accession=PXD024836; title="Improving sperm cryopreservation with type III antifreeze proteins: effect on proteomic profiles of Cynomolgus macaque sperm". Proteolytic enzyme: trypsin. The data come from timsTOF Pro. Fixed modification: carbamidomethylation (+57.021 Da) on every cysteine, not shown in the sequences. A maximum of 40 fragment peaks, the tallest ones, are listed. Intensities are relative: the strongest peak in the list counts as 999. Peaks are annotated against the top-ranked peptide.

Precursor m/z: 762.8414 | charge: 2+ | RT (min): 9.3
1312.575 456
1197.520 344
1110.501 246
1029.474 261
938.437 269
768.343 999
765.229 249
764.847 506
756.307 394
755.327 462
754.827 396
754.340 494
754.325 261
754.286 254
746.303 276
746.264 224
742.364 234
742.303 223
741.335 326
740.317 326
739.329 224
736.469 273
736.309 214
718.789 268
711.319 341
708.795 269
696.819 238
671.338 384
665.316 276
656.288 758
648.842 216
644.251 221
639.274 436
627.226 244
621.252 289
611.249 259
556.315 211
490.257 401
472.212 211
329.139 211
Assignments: 472.212 [b5]; 490.257 [y4]; 627.226 [b7-NH3]; 644.251 [b7]; 656.288 [y12++]; 696.819 [y13-H2O++]; 739.329 [b8-H2O]; 740.317 [b8-NH3]; 754.340 [p-NH3++]; 768.343 [y6]; 938.437 [y8]; 1110.501 [y10]; 1197.520 [y11]
What it could be:
1. NVNSGDGIDYSQQK - 0.99
Modified residues: none; Elemental formula: C62H97N19O26; Calculated mass: 1523.6852 Da; Error: -11.1 ppm; Matched intensity: 38%; Backbone bonds with an ion: 8 of 13; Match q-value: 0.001; Measured neutral mass: 1523.668 Da; Cleavage: one end was not made by the enzyme; Order taken from the database: N1-V2, D9-Y10, S11-K14